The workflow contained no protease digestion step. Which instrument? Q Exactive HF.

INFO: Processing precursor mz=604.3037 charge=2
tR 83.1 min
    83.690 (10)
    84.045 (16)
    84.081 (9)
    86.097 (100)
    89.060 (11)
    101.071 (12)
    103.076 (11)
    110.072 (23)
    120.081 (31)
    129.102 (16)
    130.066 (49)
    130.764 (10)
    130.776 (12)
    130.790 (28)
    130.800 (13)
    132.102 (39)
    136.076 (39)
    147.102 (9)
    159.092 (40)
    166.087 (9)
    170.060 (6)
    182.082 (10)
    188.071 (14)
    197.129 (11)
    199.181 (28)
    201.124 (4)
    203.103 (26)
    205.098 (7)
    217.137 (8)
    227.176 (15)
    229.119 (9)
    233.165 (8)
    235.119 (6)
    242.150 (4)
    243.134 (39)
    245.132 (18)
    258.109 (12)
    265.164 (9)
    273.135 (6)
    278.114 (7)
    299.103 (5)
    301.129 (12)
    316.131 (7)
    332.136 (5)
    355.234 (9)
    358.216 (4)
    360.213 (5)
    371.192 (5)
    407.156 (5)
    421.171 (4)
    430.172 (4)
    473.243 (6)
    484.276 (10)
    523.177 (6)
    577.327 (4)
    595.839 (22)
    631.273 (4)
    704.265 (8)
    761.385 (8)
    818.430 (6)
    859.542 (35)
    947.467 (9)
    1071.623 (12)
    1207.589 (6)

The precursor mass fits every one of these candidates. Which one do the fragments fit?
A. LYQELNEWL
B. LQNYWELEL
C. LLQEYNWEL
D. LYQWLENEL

The answer is LLQEYNWEL, option C.

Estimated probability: 99%
Annotation:
84.05 E-H2O immonium
86.10 L/I immonium
101.07 Q immonium
132.10 y1
136.08 Y immonium
159.09 W immonium
199.18 a2
227.18 b2
243.13 y2-H2O
355.23 b3
371.19 int(LQE)
407.16 int(EYN)
421.17 int(QEY)
430.17 int(NWE)
484.28 b4
761.39 b6
947.47 b7